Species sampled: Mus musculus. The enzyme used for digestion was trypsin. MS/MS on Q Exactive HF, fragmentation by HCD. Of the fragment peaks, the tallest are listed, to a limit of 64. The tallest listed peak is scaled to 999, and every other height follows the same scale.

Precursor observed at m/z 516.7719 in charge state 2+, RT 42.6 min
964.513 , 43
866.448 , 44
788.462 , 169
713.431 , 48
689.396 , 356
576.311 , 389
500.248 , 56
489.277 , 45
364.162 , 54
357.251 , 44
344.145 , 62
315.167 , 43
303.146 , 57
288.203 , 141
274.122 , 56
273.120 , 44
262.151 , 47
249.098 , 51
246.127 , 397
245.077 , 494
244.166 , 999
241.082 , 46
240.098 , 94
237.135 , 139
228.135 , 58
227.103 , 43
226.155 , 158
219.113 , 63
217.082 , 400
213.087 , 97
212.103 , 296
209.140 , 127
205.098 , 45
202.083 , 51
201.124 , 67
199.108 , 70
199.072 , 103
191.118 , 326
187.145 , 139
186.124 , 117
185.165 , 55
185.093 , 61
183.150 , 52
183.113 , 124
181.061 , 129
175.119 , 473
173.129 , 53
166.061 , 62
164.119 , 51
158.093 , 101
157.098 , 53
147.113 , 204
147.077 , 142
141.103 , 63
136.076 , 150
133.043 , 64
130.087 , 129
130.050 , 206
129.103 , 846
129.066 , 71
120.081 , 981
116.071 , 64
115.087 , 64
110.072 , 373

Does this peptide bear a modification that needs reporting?
No modifications to list.

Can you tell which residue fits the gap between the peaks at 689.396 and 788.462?
They sit 99.066 apart, and that matches valine (V) (residue mass 99.068).

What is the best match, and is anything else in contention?
DEVISNLSR
How sure: 0.99

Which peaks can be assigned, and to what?
m/z 245.08: b2
m/z 175.12: y1
m/z 217.08: a2
m/z 576.31: y5
m/z 689.40: y6
m/z 788.46: y7
m/z 158.09: y1-17
m/z 344.15: b3
m/z 262.15: y2
m/z 489.28: y4
m/z 315.17: internal ISN

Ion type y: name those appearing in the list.
y1, y2, y4, y5, y6 and y7.

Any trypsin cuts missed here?
No.